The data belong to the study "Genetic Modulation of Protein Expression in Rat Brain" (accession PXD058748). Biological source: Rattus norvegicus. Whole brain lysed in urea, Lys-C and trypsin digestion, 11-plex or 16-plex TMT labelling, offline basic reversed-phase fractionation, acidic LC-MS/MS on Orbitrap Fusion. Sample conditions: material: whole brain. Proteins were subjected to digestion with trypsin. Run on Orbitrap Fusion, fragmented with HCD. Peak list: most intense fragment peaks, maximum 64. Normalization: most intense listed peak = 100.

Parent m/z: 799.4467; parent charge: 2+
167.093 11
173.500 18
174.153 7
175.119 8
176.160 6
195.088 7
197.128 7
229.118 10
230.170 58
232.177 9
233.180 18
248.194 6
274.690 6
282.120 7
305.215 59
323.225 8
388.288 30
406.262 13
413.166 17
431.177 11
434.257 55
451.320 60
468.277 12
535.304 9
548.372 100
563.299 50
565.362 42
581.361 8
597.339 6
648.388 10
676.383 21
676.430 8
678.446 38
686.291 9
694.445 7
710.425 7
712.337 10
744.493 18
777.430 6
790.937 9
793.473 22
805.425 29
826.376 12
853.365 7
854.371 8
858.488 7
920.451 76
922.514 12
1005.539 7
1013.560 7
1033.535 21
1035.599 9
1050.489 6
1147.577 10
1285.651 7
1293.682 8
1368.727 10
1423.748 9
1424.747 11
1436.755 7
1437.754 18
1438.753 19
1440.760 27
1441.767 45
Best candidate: [TMTpro]-EELEDLNK[TMTpro] [firm, 99%]
Mods: a TMTpro tag on the N-terminus and a TMTpro tag on K8
Elemental formula: C57[13C]14H118N12[15N]4O24
Theoretical neutral mass: 1596.8856 Da
Mass error: -4.2 ppm
Explained intensity: 48%
Bonds covered: 7 of 7
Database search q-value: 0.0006
From protein: Syntaxin-2 (Stx2, P50279)
Location: 74-81
Precursor neutral mass: 1596.879 Da
Ion assignments: 229.118 int(DL), 305.215 whole tag, 406.262 a1, 434.257 b1, 451.320 y1, 535.304 a2, 563.299 b2, 565.362 y2, 648.388 a3, 676.383 b3, 678.446 y3, 777.430 a4, 790.937 precursor-NH3++, 793.473 y4, 805.425 b4, 920.451 b5, 922.514 y5, 1005.539 a6, 1033.535 b6, 1035.599 y6, 1147.577 b7